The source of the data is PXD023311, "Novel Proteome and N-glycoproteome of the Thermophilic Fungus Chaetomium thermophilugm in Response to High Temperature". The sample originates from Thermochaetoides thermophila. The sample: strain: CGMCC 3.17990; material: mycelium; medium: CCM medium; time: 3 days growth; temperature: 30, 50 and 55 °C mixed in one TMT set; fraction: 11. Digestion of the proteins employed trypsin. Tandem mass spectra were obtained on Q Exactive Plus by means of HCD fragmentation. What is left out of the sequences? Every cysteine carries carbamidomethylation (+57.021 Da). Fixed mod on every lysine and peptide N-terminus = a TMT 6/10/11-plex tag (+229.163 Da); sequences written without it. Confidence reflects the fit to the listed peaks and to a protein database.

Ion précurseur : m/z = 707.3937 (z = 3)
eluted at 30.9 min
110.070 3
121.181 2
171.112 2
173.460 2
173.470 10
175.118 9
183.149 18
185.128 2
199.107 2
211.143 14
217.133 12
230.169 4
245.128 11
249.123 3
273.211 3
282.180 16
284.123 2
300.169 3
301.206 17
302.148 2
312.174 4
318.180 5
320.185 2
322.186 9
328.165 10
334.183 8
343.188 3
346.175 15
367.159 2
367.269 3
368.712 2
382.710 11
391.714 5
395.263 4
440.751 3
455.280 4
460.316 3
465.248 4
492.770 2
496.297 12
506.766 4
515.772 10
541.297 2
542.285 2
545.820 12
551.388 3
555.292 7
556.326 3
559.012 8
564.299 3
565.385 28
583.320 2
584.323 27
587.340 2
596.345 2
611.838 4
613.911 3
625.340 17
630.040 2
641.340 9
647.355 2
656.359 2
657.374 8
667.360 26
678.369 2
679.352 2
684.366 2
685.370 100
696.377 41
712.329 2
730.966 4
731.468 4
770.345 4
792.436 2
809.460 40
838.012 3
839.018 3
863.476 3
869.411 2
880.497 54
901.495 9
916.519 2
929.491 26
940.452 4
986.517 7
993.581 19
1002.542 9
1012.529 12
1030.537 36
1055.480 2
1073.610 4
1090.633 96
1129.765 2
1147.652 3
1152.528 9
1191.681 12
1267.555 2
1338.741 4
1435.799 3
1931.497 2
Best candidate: APGETPFTPLALAELAHR (0.99)
Share of listed intensity explained: 77%; Cleavages seen: 15 of 17; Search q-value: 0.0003; Protein match: Succinate-semialdehyde dehydrogenase (CTHT_0073510, G0SHV5); Location: 185-202; Protein's organism: Chaetomium thermophilum; Residues whose order the peaks leave open: P2-G3, L15-A16
Peak identities: 110.070 = imm. H, 171.112 = int(TP-CO), 175.118 = y1, 183.149 = int(PL-CO), 185.128 = int(LA), 199.107 = int(TP), 211.143 = int(PL), 217.133 = int(PF-CO), 230.169 = tag ion, 245.128 = int(PF), 249.123 = int(FT), 273.211 = a1, 282.180 = int(PLA), 284.123 = int(PGE), 301.206 = b1, 312.174 = y2, 328.165 = int(TPF-H2O), 346.175 = int(TPF), 395.263 = int(PLAL), 440.751 = y8 2+, 455.280 = b3, 496.297 = y4, 545.820 = y10 2+, 556.326 = a4, 584.323 = b4, 587.340 = y11-H2O 2+, 596.345 = y11 2+, 625.340 = y5, 657.374 = a5, 667.360 = b5-H2O, 678.369 = y6-H2O, 679.352 = y6-NH3, 685.370 = b5, 696.377 = y6, 792.436 = y7-NH3, 809.460 = y7, 863.476 = y8-NH3, 880.497 = y8, 901.495 = a7, 929.491 = b7, 993.581 = y9, 1002.542 = a8, 1012.529 = b8-H2O, 1030.537 = b8, 1073.610 = y10-NH3, 1090.633 = y10, 1191.681 = y11, 1338.741 = y12, 1435.799 = y13
Probable second peptide in the scan: IIRPPLPLPPHVDPDAVADFDFR [z=4] - 322.186 = y2, 770.345 = y6, 869.411 = y7, 940.452 = y8, 1055.480 = y9, 1129.765 = b8, 1152.528 = y10, 1267.555 = y11